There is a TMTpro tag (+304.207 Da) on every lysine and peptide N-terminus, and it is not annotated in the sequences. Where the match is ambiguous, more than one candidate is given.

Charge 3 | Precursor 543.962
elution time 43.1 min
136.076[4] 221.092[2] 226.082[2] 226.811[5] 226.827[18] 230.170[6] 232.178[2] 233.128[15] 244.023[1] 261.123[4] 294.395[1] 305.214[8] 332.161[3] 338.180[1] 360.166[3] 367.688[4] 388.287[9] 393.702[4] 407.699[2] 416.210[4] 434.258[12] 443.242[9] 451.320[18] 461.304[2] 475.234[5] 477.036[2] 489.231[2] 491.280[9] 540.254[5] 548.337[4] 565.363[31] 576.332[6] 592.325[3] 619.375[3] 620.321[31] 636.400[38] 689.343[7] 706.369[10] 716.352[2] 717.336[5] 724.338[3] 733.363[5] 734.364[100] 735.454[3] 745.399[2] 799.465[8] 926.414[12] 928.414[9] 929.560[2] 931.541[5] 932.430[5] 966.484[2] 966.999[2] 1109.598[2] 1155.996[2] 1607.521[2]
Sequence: EGENPYANK
Confidence in the match: confident, 99%
Not ruled out: none found
PTMs: only the fixed ones | Formula: C59[13C]14H114N14[15N]4O23 | Calculated mass: 1628.8655 Da | Intensity explained: 66% | Bond coverage: 8 of 8 | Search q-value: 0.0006 | Observed mass: 1628.864 Da | Residues the ladder does not order: none
Assignments: 136.076 -> Imm-Y, 233.128 -> internal PY-CO, 261.123 -> internal PY, 305.214 -> cleaved tag, 332.161 -> internal PYA, 434.258 -> b1, 451.320 -> y1, 491.280 -> b2, 548.337 -> y2-NH3, 565.363 -> y2, 592.325 -> a3, 619.375 -> y3-NH3, 620.321 -> b3, 636.400 -> y3, 706.369 -> a4, 716.352 -> b4-H2O, 717.336 -> b4-NH3, 734.364 -> b4, 799.465 -> y4

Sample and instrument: Cleavage enzyme: trypsin. Note that the instrument was Orbitrap Fusion Lumos.